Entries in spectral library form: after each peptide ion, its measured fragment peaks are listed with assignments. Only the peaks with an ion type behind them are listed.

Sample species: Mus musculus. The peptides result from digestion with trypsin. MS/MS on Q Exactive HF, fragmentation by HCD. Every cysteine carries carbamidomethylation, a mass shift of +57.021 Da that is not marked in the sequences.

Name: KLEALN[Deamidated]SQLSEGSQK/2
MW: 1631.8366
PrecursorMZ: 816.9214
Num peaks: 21
129.102 100 y1-H2O
130.086 21 y1-NH3
147.113 39 y1
242.186 15 b2
257.161 13 y2-H2O
258.145 15 y2-NH3
314.171 8 LEA internal
371.228 21 b3
419.223 22 y4
548.270 16 y5
555.347 16 b5
617.278 8 y6-H2O
635.300 31 y6
670.368 19 b6
807.909 15 prec-H2O++
963.469 48 y9
980.541 22 b9-H2O
1078.494 75 y10
1191.571 29 y11
1262.620 20 y12
1391.664 20 y13
Est. probability: 99%

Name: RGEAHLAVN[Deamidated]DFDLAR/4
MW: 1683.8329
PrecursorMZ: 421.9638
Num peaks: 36
120.081 100 Imm-F
143.117 6 AV-CO internal
157.108 2 y1-H2O
157.133 5 LA-CO internal
158.092 11 y1-NH3
171.113 4 AV internal
175.119 43 y1
180.123 2 y3++
185.128 6 LA internal
229.131 8 y2-NH3
235.107 3 DF-CO internal
246.156 30 y2
263.102 2 DF internal
276.137 51 b5++
286.139 2 AVN[Deamidated] internal
330.129 3 VN[Deamidated]D internal
332.679 45 b6++
342.212 2 y3-NH3
343.171 5 b3
359.239 42 y3
368.197 46 b7++
386.216 5 a4
401.165 2 AVN[Deamidated]D internal
414.209 13 b4
417.732 7 b8++
456.257 6 y4-H2O
474.266 41 y4
523.275 7 a5
532.758 20 b10++
551.267 45 b5
603.326 2 y5-H2O
621.336 2 y5
636.354 5 a6
664.351 7 b6
735.386 5 b7
1064.506 2 b10
Est. probability: 98%

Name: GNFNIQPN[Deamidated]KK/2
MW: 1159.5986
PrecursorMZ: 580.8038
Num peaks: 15
120.081 100 Imm-F
129.102 74 y1-H2O
130.086 39 y1-NH3
147.112 66 y1
155.045 8 b2-NH3
172.072 28 b2
275.207 24 y2
319.138 5 b3
341.181 21 PN[Deamidated]K internal
390.237 5 y3
487.285 47 y4
598.320 15 y5-NH3
728.427 6 y6
842.475 6 y7
989.537 5 y8
Est. probability: 99%

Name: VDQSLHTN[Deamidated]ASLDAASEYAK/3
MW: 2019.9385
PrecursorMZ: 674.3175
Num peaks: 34
129.102 100 y1-H2O
130.086 46 y1-NH3
136.075 59 Imm-Y
147.112 72 y1
159.076 27 AS internal
187.071 19 N[Deamidated]A internal
187.107 43 a2
199.072 12 TN[Deamidated]-H2O internal
200.139 14 y2-H2O
201.122 35 y2-NH3
215.102 31 b2
217.081 17 TN[Deamidated] internal
218.149 44 y2
229.119 17 LD internal
239.114 13 HT internal
244.092 21 DQ internal
251.149 19 LH internal
258.109 15 DAA internal
316.150 16 SLD internal
380.144 15 SEY internal
381.212 54 y3
510.260 17 y4
597.286 58 y5
668.323 58 y6
680.343 13 b6
739.362 46 y7
781.398 12 b7
854.388 76 y8
961.440 15 y18++
967.458 28 b9
1036.471 36 b10-H2O
1054.484 32 b10
1125.552 13 y11
1240.575 13 y12
Est. probability: 95%

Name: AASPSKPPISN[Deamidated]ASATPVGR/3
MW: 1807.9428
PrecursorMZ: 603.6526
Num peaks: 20
143.081 86 b2
175.118 81 y1
212.102 15 b3-H2O
230.113 30 b3
232.141 25 y2
313.186 42 PSK internal
331.207 13 y3
395.225 13 PPIS internal
411.229 13 y4-NH3
428.260 88 y4
510.257 28 PPISN[Deamidated] internal
529.307 42 y5
600.342 30 y6
634.335 87 y13++
687.377 100 y7
758.414 61 y8
873.426 15 y9
942.465 10 y10-H2O
960.468 49 y10
1267.648 40 y13
Est. probability: 99%